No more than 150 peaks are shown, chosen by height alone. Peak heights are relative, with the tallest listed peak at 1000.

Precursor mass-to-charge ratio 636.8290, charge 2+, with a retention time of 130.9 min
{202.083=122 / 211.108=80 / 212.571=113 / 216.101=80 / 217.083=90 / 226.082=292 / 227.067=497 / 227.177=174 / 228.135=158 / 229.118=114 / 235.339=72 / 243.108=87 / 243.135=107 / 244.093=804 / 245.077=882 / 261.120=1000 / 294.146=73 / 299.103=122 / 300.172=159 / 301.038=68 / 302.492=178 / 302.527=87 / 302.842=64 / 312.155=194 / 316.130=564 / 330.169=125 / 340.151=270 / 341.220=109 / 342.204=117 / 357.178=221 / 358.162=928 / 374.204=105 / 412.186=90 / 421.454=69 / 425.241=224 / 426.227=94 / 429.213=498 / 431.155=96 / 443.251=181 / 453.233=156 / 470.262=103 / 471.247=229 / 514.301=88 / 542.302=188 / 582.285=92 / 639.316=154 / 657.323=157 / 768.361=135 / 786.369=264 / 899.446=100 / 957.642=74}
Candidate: EDLIWELLNQ - 0.99
PTMs: none | Share of listed intensity explained: 79% | Cleavages seen: 7 of 9 | Protein match: Serotransferrin (TF, P02787) | Species: Homo sapiens | Neutral mass: 1271.643 Da | Cleavage: one end was not made by the enzyme | Order not fixed by the main ion series: E1-D2, N9-Q10
Fragment assignments: 261.120: y(2)+ +NQ, 374.204: y(3)+ +L, 245.077: b(2)+ +ED, 358.162: b(3)+ +L, 471.247: b(4)+ +I, 657.323: b(5)+ +W, 786.369: b(6)+ +E, 899.446: b(7)+ +L, 243.108: y(2)-H2O+, 244.093: y(2)-NH3+, 357.178: y(3)-NH3+, 470.262: y(4)-NH3+, 227.067: b(2)-H2O+, 340.151: b(3)-H2O+, 453.233: b(4)-H2O+, 639.316: b(5)-H2O+, 768.361: b(6)-H2O+, 217.083: a(2)+, 330.169: a(3)+, 443.251: a(4)+, 227.177: internal-LI, 228.135: internal-LN, 229.118: internal-DL, 243.135: internal-EL, 300.172: internal-IW, 316.130: internal-WE, 341.220: internal-LLN, 342.204: internal-DLI, 429.213: internal-IWE, 542.302: internal-LIWE

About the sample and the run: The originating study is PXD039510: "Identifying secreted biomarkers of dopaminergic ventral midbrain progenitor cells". This one is from Homo sapiens. Sample conditions: method: label-free LC-MS/MS, Q Exactive HF-X. Proteins were subjected to digestion with trypsin. For these spectra the fragmentation method was HCD.